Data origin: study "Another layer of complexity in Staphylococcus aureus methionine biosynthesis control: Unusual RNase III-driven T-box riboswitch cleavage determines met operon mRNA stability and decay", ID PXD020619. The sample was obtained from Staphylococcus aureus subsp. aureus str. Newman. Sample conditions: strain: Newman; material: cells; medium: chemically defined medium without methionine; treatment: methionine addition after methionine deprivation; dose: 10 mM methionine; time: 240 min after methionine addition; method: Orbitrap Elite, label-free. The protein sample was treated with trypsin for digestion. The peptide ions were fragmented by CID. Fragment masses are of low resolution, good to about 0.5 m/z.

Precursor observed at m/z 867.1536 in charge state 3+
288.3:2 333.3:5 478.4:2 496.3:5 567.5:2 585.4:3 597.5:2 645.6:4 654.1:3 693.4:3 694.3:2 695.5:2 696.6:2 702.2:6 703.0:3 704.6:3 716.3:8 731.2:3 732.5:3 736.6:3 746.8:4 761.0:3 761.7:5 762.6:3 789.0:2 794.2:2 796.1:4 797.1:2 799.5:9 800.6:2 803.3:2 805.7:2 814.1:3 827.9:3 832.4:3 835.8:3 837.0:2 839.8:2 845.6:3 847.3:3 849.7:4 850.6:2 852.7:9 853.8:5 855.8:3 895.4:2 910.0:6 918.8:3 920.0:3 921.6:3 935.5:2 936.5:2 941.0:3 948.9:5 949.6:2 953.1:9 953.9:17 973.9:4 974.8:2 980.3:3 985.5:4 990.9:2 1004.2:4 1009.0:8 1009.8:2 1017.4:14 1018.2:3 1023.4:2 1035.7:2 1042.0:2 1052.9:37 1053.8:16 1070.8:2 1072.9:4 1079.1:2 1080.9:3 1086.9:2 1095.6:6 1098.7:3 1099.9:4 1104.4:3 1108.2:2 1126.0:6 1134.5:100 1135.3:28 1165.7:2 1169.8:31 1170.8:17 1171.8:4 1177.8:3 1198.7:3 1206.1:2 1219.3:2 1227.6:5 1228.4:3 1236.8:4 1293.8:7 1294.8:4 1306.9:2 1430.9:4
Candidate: [+57.0215]-FKYAQSLNVNAHPVIVGPITFVK (55%) / FK[+57.0215]YAQSLNVNAHPVIVGPITFVK (30%) / none of these (15%)
Too few site-determining ions to place the modification firmly.
Identified fragments (first sequence): 333.3 [b2], 496.3 [b3], 585.4 [y11++], 654.1 [y12++], 695.5 [b5], 704.6 [y6], 716.3 [b12++], 796.1 [y15++], 799.5 [y22+++], 814.1 [b14++], 895.4 [b7], 953.1 [y18++], 1017.4 [y19++], 1052.9 [y20++], 1134.5 [y21++], 1169.8 [y11], 1170.8 [y11 isotope], 1177.8 [b21++], 1293.8 [b11], 1294.8 [b11 isotope], 1306.9 [y12], 1430.9 [b12]